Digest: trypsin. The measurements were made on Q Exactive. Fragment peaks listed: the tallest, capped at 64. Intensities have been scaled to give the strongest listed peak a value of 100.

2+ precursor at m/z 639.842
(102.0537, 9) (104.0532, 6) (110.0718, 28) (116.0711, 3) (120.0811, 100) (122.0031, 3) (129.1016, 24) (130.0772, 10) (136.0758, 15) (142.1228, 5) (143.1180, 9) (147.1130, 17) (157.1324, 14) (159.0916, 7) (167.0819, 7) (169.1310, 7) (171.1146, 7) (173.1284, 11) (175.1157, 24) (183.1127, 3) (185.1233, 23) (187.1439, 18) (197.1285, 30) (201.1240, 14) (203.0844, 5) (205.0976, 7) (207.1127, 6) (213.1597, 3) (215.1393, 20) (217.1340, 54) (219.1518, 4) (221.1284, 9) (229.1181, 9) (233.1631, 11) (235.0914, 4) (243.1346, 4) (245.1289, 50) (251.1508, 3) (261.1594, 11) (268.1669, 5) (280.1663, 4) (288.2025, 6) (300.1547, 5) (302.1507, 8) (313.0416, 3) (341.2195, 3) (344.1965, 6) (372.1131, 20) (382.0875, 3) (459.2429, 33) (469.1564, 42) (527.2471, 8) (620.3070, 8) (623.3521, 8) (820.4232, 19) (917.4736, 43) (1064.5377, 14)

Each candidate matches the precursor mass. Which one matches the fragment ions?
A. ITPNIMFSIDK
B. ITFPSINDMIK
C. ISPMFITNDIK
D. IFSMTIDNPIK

Final answer: B, ITFPSINDMIK.

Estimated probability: 99%
Ions assigned: [(120.08, "imm F"), (917.47, "y8"), (459.24, "y8++"), (197.13, "b2-H2O"), (129.10, "y1-H2O"), (215.14, "b2"), (820.42, "y7"), (187.14, "a2"), (147.11, "y1"), (1064.54, "y9"), (620.31, "y5"), (527.25, "int(PSIND)"), (344.20, "b3-H2O"), (104.05, "imm M")]